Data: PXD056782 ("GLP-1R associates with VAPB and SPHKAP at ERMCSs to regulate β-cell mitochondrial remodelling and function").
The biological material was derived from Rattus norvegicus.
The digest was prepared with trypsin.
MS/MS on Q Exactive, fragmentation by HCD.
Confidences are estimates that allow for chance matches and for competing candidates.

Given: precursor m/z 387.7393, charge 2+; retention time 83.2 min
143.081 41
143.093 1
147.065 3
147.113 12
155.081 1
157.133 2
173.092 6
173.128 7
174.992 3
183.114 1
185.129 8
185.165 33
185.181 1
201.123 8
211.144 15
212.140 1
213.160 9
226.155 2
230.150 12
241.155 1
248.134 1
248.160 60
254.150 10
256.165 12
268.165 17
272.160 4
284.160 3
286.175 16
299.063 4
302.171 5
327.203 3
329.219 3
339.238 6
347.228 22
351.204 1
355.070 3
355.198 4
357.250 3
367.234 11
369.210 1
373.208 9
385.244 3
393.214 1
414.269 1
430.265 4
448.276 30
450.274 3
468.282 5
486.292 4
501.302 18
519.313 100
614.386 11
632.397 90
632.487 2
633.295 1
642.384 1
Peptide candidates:
* [Carbamyl]-VLATVTK [0.90]
Elemental formula: C34H63N9O11
Calculated monoisotopic mass: 773.4647 Da
Matched intensity: 81%
Bond coverage: 6 of 6
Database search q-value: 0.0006
Measured neutral mass: 773.464 Da
Residues the ladder does not order: none
Peak annotations:
y1 +K	147.11
y2 +T	248.16
y3 +V	347.23
y4 +T	448.28
y5 +A	519.31
y6 +L	632.40
b1 +[Carbamyl]-V	143.08
b2 +L	256.17
b3 +A	327.20
y2-H2O	230.15
y3-H2O	329.22
y4-H2O	430.27
y5-H2O	501.30
y6-H2O	614.39
internal AT-H2O	155.08
internal LA-CO	157.13
internal AT	173.09
internal TV-CO	173.13
internal TV-H2O	183.11
internal LA	185.13
internal TV	201.12
internal ATV-H2O	254.15
internal LAT-H2O	268.17
internal ATV	272.16
internal TVT-H2O	284.16
internal LAT	286.18
internal TVT	302.17
internal ATVT	373.21
internal LATV	385.24